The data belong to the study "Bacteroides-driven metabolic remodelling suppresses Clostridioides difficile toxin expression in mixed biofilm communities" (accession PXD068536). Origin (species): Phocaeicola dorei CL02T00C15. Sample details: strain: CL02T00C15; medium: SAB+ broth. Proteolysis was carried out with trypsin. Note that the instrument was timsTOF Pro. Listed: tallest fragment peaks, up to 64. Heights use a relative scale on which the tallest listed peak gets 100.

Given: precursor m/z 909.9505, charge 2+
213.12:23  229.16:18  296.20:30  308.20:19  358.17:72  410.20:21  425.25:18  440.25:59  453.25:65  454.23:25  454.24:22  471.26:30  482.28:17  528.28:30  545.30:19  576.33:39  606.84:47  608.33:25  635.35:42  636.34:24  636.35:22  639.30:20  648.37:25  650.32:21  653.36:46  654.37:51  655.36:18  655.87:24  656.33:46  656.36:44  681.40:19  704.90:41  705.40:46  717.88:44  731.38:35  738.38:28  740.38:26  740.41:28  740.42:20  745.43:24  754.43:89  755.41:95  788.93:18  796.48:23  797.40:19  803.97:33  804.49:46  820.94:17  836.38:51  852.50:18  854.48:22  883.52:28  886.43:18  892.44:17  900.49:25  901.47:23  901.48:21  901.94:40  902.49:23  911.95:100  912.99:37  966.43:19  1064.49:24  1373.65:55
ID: SGNVLGQVVEDASMDVAK (90%)
PTMs: none
Formula: C75H127N21O29S
Monoisotopic mass: 1817.8829 Da
Matched intensity: 26%
Bond coverage: 8 of 17
Precursor neutral mass: 1817.886 Da
Stretches of unproven order: S1-V4, D11-A12, S13-K18
Fragment annotation: 358.17: b4; 453.25: b5-H2O; 454.23: b5-NH3; 471.26: b5; 528.28: b6; 639.30: b7-NH3; 650.32: y6; 656.33: b7; 731.38: y14++; 738.38: b8-NH3; 755.41: b8; 836.38: y8; 854.48: b9; 1064.49: y10